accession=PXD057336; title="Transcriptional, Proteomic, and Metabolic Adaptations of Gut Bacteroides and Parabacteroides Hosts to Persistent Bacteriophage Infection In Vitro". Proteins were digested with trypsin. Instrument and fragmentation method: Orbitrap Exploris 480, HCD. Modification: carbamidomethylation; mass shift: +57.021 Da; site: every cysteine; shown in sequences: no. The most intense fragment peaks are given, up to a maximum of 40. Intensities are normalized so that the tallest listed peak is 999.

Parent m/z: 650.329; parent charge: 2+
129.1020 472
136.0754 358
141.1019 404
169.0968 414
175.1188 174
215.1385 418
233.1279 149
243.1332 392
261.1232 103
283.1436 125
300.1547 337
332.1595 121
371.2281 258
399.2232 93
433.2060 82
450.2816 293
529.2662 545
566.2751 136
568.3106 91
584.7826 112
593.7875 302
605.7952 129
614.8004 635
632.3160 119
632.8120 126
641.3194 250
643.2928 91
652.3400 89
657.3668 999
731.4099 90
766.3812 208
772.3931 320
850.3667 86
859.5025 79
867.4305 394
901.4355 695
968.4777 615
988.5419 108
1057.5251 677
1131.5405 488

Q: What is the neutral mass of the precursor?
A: M = (m/z − 1.00728) × 2 = 1298.643 Da.

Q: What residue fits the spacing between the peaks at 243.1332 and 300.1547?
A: That is a gap of 57.0215, so it matches glycine (G) (residue mass 57.0215).

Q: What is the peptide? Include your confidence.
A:
  LEGVEDPEQKR - confident

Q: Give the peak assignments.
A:
175.1188,y(1)+
657.3668,y(5)+
772.3931,y(6)+
901.4355,y(7)+
1057.5251,y(9)+
529.2662,y(9)++
593.7875,y(10)++
243.1332,b(2)+
300.1547,b(3)+
399.2232,b(4)+
643.2928,b(6)+
584.7826,y(10)-H2O++
215.1385,a(2)+
371.2281,a(4)+
641.3194,precursor-H2O++
Further peaks fit a co-eluting peptide: APYTTNSDFRK (2+), giving b(2)+ 169.0968, b(3)+ 332.1595, b(4)+ 433.2060, y(3)+ 450.2816, y(5)+ 652.3400, y(6)+ 766.3812, y(7)+ 867.4305, y(8)+ 968.4777, y(9)+ 1131.5405